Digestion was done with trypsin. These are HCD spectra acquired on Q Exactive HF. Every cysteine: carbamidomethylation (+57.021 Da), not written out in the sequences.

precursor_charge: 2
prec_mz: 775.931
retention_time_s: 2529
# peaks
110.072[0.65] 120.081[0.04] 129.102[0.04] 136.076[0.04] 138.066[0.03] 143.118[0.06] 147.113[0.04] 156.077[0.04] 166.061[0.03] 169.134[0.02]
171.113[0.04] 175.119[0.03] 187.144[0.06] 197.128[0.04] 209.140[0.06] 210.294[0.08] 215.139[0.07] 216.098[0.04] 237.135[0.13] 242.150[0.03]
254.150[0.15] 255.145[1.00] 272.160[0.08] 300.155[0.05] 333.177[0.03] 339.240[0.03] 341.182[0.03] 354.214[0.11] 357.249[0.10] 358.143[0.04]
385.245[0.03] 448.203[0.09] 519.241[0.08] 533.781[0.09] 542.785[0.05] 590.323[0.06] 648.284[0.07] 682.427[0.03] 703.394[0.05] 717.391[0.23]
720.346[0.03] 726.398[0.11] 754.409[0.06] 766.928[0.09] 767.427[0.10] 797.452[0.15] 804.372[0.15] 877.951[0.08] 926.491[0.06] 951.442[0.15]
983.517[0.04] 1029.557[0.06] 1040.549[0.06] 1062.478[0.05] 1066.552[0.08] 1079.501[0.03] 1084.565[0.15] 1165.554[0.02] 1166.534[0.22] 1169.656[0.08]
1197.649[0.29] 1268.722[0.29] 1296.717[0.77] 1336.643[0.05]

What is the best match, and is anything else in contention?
{"RIILGEDEGTLVHV": "99%"}

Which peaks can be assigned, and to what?
y2 = 255.15 | b12 = 1296.72 | imm H = 110.07 | b11 = 1197.65 | a12 = 1268.72 | b13++ = 717.39 | internal-GTL-H2O = 254.15 | b10 = 1084.57 | b7 = 797.45 | y2-H2O = 237.14 | y3 = 354.21 | p-H2O++ isotope = 767.43 | p-H2O++ = 766.93 | b10-H2O++ = 533.78 | internal-GTL = 272.16 | b10-H2O = 1066.55 | a11 = 1169.66 | internal-TL = 215.14 | internal-TL-CO = 187.14 | internal-LG-CO = 143.12 | b8 = 926.49 | b11-H2O++ = 590.32 | y7 = 754.41 | b10++ = 542.79 | internal-LGE = 300.16 | internal-TL-H2O = 197.13 | b9 = 983.52 | internal-LG = 171.11 | b6 = 682.43

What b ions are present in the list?
b6, b7, b8, b9, b10, b11, b12 and b13.